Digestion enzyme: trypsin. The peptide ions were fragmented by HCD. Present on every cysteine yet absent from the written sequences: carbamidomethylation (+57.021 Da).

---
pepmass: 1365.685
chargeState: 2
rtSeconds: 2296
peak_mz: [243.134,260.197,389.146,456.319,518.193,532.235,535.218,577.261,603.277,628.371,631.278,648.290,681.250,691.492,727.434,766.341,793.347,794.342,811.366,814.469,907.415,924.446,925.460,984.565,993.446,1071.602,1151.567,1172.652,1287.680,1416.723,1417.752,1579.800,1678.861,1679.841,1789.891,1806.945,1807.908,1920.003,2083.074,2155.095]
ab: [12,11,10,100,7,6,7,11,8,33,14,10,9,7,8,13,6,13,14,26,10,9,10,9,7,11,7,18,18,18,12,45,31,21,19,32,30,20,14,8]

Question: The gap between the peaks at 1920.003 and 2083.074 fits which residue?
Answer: Taking the difference yields 163.071, in agreement with tyrosine (Y), residue mass 163.063.

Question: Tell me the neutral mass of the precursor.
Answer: It comes to 2729.355 Da, via (m/z − 1.00728) × 2.

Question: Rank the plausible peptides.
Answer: LEGNYAYIQVYEDTSGLSVGDPVIK (confidence 99%)

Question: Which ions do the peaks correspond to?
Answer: 243.134 [b2], 260.197 [y2], 456.319 [y4], 577.261 [b5], 628.371 [y6], 631.278 [b6-NH3], 648.290 [b6], 727.434 [y7], 793.347 [b7-H2O], 794.342 [b7-NH3], 811.366 [b7], 814.469 [y8], 907.415 [b8-NH3], 924.446 [b8], 984.565 [y10], 1071.602 [y11], 1151.567 [b10], 1172.652 [y12], 1287.680 [y13], 1416.723 [y14], 1579.800 [y15], 1678.861 [y16], 1789.891 [y17-NH3], 1920.003 [y18], 2083.074 [y19]

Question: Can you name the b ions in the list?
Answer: b2, b5, b6, b7, b8 and b10.

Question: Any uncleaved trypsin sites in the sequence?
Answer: Missed sites: 0.